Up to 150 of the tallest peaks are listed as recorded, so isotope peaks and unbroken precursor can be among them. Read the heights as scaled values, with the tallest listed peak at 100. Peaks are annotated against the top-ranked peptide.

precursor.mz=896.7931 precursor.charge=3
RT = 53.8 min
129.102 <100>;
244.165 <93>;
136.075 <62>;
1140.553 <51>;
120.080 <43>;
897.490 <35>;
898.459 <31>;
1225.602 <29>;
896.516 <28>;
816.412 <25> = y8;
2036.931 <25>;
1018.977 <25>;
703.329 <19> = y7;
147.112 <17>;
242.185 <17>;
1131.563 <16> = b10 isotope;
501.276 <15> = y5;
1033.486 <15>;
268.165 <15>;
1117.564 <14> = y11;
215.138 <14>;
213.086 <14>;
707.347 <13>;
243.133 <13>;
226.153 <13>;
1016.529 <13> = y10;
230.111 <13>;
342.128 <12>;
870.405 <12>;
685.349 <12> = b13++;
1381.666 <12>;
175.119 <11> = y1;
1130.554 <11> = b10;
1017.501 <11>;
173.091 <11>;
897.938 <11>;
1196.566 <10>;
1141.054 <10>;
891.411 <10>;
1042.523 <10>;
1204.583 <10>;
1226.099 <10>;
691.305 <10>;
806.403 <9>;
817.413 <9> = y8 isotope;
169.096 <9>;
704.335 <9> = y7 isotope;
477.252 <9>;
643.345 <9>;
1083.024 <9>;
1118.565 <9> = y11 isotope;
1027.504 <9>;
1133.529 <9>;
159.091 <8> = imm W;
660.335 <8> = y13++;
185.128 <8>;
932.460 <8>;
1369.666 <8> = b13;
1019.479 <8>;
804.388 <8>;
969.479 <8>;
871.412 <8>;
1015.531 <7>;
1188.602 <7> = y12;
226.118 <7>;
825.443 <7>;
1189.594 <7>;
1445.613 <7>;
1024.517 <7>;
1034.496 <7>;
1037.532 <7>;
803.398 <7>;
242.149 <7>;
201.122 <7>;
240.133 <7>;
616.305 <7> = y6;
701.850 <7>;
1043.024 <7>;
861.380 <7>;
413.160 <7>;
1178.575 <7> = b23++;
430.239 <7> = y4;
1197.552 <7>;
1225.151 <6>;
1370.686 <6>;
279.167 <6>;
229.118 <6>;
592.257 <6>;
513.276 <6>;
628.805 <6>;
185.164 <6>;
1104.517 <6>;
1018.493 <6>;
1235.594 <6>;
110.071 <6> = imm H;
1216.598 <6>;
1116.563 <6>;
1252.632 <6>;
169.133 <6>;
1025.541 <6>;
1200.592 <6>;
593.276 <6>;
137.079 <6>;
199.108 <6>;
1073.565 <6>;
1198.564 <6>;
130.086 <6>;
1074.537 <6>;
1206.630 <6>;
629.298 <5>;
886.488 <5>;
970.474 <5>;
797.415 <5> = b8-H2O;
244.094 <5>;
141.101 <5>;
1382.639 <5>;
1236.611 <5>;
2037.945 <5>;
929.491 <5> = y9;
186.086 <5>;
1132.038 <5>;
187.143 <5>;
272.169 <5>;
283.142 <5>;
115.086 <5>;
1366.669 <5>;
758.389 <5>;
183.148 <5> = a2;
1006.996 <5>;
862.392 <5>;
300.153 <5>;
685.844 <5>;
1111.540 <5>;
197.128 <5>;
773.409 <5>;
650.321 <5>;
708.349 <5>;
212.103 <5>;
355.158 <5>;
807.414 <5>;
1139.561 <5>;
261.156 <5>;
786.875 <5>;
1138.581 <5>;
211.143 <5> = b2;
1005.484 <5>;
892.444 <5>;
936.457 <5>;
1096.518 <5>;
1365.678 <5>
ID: LPAALHPDWEPAAMATSILSDAPTGR, probability 90%
Chemical formula: C119H186N32O37S | Calculated mass: 2687.3377 Da | Error: +7.3 ppm | Intensity explained: 15% | Bonds covered: 14 of 25 | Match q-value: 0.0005 | Precursor neutral mass: 2687.357 Da | Residues the ladder does not order: L1-P2, A3-E10, P11-A13, T24-G25
Probably co-isolated: ATLKPEGQQALDQLYTQLSNMDPK (3+, m/z 897.13): 147.112 y1; 173.091 b2; 244.165 y2; 691.305 y6; 804.388 y7; 825.443 b8; 1033.486 y9

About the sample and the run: Conditions of this sample: organism: human gut metagenome; material: feces (ex vivo cultured gut microbiota). The proteins underwent trypsin digestion. Measured on Orbitrap Exploris 480 (HCD).